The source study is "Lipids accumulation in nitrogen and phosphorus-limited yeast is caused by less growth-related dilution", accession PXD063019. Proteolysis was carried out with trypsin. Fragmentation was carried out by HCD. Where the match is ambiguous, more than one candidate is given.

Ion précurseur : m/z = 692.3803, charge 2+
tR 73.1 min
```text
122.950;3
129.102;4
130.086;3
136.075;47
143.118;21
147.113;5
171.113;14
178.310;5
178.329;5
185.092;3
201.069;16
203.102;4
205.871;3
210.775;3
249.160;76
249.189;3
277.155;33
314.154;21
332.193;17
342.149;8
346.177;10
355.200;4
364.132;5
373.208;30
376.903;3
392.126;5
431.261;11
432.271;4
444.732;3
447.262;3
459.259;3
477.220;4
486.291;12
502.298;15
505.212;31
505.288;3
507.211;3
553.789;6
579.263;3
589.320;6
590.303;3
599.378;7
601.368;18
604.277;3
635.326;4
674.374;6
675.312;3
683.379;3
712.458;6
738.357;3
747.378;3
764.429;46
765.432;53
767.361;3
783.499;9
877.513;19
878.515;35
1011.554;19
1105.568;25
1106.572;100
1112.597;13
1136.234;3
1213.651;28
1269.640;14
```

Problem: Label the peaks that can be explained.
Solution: y1-18 129.10, y1-17 130.09, a2 143.12, y1 147.11, b2 171.11, b4-18 355.20, b4 373.21, y4 486.29, y5 599.38, parent-18^2 683.38, y6 712.46, y7 783.50, b9 1011.55, y9 1112.60, y10 1213.65

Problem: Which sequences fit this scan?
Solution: AVTTC[Nethylmaleimide]ALILPEK
Probability: 99%
Runners-up: none
Likely interfering peptide: LYC[Nethylmaleimide]IYVAVGQK, 2+, precursor 691.36. Ions: b2 277.16, y3 332.19, y4 431.26, y5 502.30, b3 505.21, y6 601.37, y7 764.43, y8 877.51, y9 1105.57